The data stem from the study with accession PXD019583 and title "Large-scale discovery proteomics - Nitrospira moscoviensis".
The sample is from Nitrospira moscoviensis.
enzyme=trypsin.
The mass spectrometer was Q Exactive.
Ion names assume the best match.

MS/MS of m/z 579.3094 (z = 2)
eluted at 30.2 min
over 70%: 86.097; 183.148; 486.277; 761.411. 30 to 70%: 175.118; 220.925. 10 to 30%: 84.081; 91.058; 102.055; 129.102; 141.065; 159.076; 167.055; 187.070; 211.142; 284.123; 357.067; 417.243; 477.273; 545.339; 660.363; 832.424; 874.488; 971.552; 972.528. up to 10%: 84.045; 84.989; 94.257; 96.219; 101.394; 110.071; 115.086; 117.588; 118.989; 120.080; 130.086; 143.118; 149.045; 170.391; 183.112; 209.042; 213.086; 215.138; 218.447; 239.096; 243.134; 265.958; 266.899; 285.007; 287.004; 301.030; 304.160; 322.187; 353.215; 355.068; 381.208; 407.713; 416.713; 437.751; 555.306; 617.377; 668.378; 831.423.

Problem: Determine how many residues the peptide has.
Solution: Length: 10 residues.

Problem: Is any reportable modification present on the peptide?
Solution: Negative.

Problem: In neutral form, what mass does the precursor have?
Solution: With 1.00728 as the proton mass, (m/z − 1.00728) × 2 = 1156.604 Da.

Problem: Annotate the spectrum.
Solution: 175.118 = y1, 304.160 = y2, 417.243 = y3, 545.339 = y4, 660.363 = y5, 761.411 = y6, 381.208 = y6^2, 874.488 = y7, 437.751 = y7^2, 971.552 = y8, 486.277 = y8^2, 187.070 = b2, 284.123 = b3, 477.273 = y8-H2O^2, 159.076 = a2, 183.148 = int. PI-CO, 211.142 = int. PI, 213.086 = int. DP, 215.138 = int. IT, 243.134 = int. IE, 84.045 = Imm-E-H2O, 84.081 = Imm-K-NH3, 86.097 = Imm-L/I, 102.055 = Imm-E

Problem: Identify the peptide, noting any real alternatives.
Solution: ADPITDKIER
Estimated confidence: 0.99